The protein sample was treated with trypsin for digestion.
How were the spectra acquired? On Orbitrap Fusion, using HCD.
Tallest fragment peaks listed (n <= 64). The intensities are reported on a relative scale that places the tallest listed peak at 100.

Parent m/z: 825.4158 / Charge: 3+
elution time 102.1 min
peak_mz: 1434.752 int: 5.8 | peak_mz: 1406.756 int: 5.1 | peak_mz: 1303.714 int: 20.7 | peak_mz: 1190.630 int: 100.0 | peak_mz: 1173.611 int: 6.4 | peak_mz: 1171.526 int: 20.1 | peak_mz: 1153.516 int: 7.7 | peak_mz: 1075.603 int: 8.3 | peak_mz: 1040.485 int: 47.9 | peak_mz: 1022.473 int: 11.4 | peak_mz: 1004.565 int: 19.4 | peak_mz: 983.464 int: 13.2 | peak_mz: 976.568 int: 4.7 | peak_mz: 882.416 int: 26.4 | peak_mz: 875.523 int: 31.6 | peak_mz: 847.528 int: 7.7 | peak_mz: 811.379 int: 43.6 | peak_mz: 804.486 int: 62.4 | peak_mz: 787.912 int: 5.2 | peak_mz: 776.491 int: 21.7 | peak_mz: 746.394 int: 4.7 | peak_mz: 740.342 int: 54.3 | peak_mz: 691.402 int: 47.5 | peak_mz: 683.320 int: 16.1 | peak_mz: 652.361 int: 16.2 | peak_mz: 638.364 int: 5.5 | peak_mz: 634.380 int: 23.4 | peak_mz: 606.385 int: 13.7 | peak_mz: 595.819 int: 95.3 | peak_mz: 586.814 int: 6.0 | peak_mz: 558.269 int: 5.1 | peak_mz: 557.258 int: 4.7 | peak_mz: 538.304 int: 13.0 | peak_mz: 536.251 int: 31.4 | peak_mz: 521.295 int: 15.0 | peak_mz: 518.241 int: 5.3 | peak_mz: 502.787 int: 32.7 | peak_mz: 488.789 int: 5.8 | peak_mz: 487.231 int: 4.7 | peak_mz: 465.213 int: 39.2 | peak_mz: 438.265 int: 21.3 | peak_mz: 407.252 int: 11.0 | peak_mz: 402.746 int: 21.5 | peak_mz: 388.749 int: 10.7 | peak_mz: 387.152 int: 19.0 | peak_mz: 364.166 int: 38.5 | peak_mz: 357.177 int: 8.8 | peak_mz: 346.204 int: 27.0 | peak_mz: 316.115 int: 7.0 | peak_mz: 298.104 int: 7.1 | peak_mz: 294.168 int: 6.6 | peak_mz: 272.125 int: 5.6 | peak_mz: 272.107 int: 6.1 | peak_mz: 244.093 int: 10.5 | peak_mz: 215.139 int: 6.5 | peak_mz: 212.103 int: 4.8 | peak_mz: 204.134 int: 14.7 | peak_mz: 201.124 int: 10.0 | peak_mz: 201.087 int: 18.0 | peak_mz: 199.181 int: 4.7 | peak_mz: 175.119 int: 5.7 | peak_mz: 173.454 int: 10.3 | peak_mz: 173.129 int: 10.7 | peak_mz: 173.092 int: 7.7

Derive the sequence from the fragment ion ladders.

Neutral mass 2473.226 Da (precursor m/z 825.4158, 3+).

We read the y series from the C-terminus, starting from water plus a proton (19.018):
y2 204.134: +185.116 = maybe G + K; order not shown
y3 364.166: +160.032 = C(+57.02)
y4 465.213: +101.047 = T
y5 536.251: +71.038 = A
y6 683.320: +147.069 = F
y7 740.342: +57.022 = G
y8 811.379: +71.037 = A
y9 882.416: +71.037 = A
y10 983.464: +101.048 = T
y11 1040.485: +57.021 = G
y12 1171.526: +131.041 = M
Step from the last y ion to MH+: 1302.71 = a stretch that the mass alone does not identify

b ladder (N-terminus first), start = proton (1.007):
b2 294.168: +293.161 = maybe H + R; order not shown
b3 407.252: +113.084 = L/I
b4 521.295: +114.043 = N
b5 634.380: +113.085 = L/I
b6 691.402: +57.022 = G
b7 804.486: +113.084 = L/I
b8 875.523: +71.037 = A
b9 1004.565: +129.042 = E
b10 1075.603: +71.038 = A
b11 1190.630: +115.027 = D
b12 1303.714: +113.084 = L/I
b13 1434.752: +131.038 = M

Combined: <293.161>LNLGLAEADLMGTAAGFATC[+57.0215]<185.116>. These steps give only the mass of each gap. L is written for L/I.

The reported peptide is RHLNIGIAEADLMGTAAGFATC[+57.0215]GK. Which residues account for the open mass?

293.161 Da is RH, whose residues add up to 293.160.
185.116 Da is GK, whose residues add up to 185.116.
Its calculated mass is 2473.221 Da, and the precursor gives 2473.226.

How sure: confident
Annotated peaks: 173.092: internal TA; 201.087: internal AE; 204.134: y(2)+; 272.125: internal AEA; 294.168: b(2)+; 298.104: internal EAD-H2O; 316.115: internal EAD; 346.204: b(6)++; 364.166: y(3)+; 387.152: internal AEAD; 402.746: b(7)++; 407.252: b(3)+; 438.265: b(8)++; 465.213: y(4)+; 502.787: b(9)++; 518.241: y(5)-H2O+; 521.295: b(4)+; 536.251: y(5)+; 538.304: b(10)++; 586.814: b(11)-H2O++; 595.819: b(11)++; 606.385: a(5)+; 634.380: b(5)+; 652.361: b(12)++; 683.320: y(6)+; 691.402: b(6)+; 740.342: y(7)+; 746.394: b(14)++; 776.491: a(7)+; 787.912: b(15)-H2O++; 804.486: b(7)+; 811.379: y(8)+; 847.528: a(8)+; 875.523: b(8)+; 882.416: y(9)+; 976.568: a(9)+; 983.464: y(10)+; 1004.565: b(9)+; 1022.473: y(11)-H2O+; 1040.485: y(11)+; 1075.603: b(10)+; 1153.516: y(12)-H2O+; 1171.526: y(12)+; 1173.611: b(11)-NH3+; 1190.630: b(11)+; 1303.714: b(12)+; 1406.756: a(13)+; 1434.752: b(13)+